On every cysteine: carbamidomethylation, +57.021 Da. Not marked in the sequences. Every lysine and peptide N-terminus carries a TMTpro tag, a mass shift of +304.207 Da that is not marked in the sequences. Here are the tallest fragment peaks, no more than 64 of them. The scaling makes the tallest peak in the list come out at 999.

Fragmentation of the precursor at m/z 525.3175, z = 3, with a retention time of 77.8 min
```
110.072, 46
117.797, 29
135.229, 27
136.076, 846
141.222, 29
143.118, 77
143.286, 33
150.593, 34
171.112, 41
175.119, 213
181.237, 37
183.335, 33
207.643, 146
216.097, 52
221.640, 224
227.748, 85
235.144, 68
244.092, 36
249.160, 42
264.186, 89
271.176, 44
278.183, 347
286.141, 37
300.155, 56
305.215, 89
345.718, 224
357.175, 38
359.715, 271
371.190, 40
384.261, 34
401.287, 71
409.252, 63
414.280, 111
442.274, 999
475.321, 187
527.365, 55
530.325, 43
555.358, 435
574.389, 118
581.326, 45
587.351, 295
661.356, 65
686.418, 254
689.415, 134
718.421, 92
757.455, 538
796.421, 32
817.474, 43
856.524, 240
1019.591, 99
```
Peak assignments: y1 175.119, y3 401.287, y4 530.325, y5 587.351, y6 686.418, y7 757.455, y8 856.524, y9 1019.591, b1 442.274, b1^2 221.640, b2 555.358, b2^2 278.183, b3 718.421, b3^2 359.715, b4^2 409.252, y2-NH3 271.176, y3-NH3 384.261, a1 414.280, a2 527.365, VA-CO internal 143.118, VA internal 171.112, VGE internal 286.141, GEL internal 300.155, AVGE internal 357.175, imm H 110.072, imm Y 136.076, cleaved tag 305.215
Plausible peptides:
1. HLYVAVGELLR: high, 99%
PTMs: only the fixed ones
Precursor mass error: -0.4 ppm
Cleavages seen: 9 of 10
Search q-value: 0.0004
From protein: General transcription factor IIH subunit 1 (GTF2H1, P32780)
Taxon: Homo sapiens

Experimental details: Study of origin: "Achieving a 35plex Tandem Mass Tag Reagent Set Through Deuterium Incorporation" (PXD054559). Origin (species): Homo sapiens. The enzyme used for digestion was trypsin. The fragmentation method was HCD.